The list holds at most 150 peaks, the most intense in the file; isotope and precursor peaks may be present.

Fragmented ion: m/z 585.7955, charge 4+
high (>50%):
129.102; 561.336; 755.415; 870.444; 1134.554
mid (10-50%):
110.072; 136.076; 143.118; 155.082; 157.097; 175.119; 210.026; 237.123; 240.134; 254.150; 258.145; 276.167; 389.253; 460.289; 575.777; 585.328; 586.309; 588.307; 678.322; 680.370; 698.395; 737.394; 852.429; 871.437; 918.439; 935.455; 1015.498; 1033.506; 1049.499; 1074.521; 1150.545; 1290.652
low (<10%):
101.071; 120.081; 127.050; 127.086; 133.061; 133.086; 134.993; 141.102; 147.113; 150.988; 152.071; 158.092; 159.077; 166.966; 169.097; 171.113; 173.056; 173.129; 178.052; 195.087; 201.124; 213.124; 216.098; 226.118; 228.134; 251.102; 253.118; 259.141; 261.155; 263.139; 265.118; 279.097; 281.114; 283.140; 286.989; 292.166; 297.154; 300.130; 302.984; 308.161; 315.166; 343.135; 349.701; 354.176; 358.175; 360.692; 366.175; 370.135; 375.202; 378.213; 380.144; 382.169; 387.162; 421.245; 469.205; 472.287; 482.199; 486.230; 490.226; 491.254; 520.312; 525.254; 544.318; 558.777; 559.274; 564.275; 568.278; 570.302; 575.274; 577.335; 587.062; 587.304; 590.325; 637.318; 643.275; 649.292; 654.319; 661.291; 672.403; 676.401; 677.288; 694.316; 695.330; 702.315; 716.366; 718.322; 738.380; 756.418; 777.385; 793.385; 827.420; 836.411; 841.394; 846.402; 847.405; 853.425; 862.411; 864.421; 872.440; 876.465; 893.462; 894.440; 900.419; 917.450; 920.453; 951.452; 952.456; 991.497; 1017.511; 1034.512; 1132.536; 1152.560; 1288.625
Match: unassigned

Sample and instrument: Digestion of the proteins employed trypsin. MS used: Q Exactive HF.